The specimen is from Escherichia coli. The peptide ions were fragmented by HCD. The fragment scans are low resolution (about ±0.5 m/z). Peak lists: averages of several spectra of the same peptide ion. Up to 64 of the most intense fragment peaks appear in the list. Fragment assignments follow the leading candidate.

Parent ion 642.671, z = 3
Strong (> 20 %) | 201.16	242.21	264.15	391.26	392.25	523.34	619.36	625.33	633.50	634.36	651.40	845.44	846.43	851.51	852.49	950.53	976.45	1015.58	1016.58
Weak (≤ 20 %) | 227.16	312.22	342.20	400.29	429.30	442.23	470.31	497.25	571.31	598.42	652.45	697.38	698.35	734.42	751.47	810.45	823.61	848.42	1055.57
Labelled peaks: 523.34 y4+ | 651.40 y5+ +Q | 851.51 y7+ +TV | 950.53 y8+ +V | 391.26 b3+ +YVQ | 619.36 b5+ +ID | 845.44 b7+ +PE | 976.45 b8+ +M | 634.36 y5-NH3+ | 823.61 y14-H2O++ | 652.45 y5+ iso1 | 852.49 y7+ iso1
First choice: YVQIDPEMVTVQL[Label:13C(6)]EQK 90%
Mods: a heavy SILAC label on L13; Elemental formula: C79[13C]6H138N20O28S; Backbone bonds with an ion: 7 of 15; Residues the ladder does not order: Y1-Q3, I4-D5, P6-E7, T10-V11, L13-K16